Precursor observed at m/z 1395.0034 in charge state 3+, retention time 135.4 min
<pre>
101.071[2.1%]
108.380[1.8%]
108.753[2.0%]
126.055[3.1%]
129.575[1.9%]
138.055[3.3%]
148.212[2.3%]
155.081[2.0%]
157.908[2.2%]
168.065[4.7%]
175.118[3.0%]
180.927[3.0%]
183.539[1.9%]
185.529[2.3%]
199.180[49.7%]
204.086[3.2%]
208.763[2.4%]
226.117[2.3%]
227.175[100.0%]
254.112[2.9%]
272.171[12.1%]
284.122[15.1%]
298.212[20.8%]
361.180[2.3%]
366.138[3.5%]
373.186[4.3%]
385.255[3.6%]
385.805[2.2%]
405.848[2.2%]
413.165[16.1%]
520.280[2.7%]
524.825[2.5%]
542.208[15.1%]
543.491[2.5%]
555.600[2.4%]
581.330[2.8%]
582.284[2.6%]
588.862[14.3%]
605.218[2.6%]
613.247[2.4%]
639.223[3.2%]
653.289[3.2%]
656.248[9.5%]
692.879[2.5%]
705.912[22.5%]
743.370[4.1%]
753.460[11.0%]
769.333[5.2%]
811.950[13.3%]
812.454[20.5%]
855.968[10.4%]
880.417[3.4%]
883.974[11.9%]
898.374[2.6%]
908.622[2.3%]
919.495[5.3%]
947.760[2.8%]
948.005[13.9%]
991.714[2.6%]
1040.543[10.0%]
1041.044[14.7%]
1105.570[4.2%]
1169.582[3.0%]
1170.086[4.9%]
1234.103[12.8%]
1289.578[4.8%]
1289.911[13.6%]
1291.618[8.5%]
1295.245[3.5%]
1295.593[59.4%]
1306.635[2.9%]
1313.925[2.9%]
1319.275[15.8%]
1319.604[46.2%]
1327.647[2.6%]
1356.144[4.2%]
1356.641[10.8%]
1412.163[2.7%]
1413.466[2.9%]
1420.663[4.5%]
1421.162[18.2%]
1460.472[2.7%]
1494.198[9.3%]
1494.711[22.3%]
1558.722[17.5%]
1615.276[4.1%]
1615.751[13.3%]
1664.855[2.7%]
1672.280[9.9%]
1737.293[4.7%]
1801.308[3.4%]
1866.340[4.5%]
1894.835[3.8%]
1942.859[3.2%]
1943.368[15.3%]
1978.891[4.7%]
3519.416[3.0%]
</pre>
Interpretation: ILAPGEEEN(+0.98)LEFEEDEEEGGAGAGSPDSFPARVPGTLLPR
Probability correct: 85%
PTMs: deamidation on N9; Precursor error: +7.9 ppm; Explained intensity: 66%; Protein: Axin interactor, dorsalization-associated protein (AIDA, Q96BJ3); Protein positions: 120-159; Taxon: Homo sapiens; Neutral mass: 4181.988 Da; Residues whose order the peaks leave open: E8-N9, G19-A21, G24-S25, P26-D27, S28-F29, P30-V33, P34-L37
Marked peaks: b2 227.18 | a2 199.18 | y38 3+ 1319.60 | y13 2+ 705.91 | y29 2+ isotope 1494.71 | b3 298.21 | y15 2+ isotope 812.45 | y30 2+ 1558.72 | PGEE internal 413.17 | y37 2+ 1943.37 | PGEEE internal 542.21 | PGE internal 284.12 | y22 2+ isotope 1041.04 | y11 2+ 588.86 | y19 2+ 948.01 | y15 2+ 811.95 | y25 2+ 1234.10 | y2 272.17 | y17 2+ 883.97 | y7 753.46 | y27 2+ isotope 1356.64 | y22 2+ 1040.54 | y29 2+ 1494.20 | y26 2+ 1291.62 | y18 2+ 919.50 | y24 2+ isotope 1170.09 | y33 2+ 1737.29 | y38 2+ 1978.89 | y28 2+ 1420.66 | y35 2+ 1866.34 | y27 2+ 1356.14 | y31 2+ 1615.28 | y36 2+ 1894.84 | y3 385.26 | y24 2+ 1169.58 | y1 175.12 | b6 581.33 | y28-NH3 2+ 1412.16 | APG internal 226.12 | PG internal 155.08

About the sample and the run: The origin of the sample is Homo sapiens. Conditions of this sample: method: strong cation exchange fractionation; extract: strong cation exchange peptide fraction; fraction: SCX fraction 5. Enzymatic digestion was performed using trypsin. Fragmentation was carried out by HCD.